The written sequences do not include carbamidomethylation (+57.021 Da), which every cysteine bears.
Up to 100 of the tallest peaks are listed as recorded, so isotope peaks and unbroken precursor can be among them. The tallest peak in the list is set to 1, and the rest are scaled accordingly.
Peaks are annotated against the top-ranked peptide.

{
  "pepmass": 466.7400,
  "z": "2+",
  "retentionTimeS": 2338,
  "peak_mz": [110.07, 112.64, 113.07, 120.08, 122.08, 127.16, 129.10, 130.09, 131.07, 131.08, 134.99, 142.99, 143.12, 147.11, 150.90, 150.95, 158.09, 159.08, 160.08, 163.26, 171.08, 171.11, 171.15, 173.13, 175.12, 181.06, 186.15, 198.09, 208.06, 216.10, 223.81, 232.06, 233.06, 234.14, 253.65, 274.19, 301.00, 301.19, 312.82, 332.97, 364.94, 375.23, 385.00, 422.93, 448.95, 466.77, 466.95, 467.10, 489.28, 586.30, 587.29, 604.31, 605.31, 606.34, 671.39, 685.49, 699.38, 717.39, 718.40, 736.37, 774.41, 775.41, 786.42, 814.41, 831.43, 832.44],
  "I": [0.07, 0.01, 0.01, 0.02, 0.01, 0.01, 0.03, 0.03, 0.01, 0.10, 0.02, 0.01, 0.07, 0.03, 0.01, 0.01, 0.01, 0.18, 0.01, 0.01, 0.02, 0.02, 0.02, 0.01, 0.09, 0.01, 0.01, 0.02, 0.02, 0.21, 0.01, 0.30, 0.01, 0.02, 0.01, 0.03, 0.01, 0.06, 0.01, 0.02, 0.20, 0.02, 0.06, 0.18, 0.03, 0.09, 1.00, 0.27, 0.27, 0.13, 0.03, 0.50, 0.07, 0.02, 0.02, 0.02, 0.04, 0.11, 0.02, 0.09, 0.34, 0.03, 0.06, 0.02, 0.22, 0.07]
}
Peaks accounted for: y1+ +R (175.12); y2+ +V (274.19); y3+ +T (375.23); y4+ +N (489.28); y5+ +D (604.31); y6+ +L (717.39); y7+ +G (774.41); y8+ +G (831.43); b2+ +TG (159.08); b3+ +G (216.10); y1-NH3+ (158.09); y5-NH3+ (587.29); y6-H2O+ (699.38); y8-NH3+ (814.41); b3-H2O+ (198.09); a2+ (131.08); internal GL-CO (143.12); internal GL (171.11); b2+ isotope (160.08); y5+ isotope (605.31); y6+ isotope (718.40); y7+ isotope (775.41)
Match: TGGLDNTVR
Reliability: 90%
Modified residues: none | Formula: C37H65N13O15 | Intensity explained: 44% | Bond coverage: 8 of 8

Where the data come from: The sample was prepared from Homo sapiens. Ion dissociation was performed by HCD.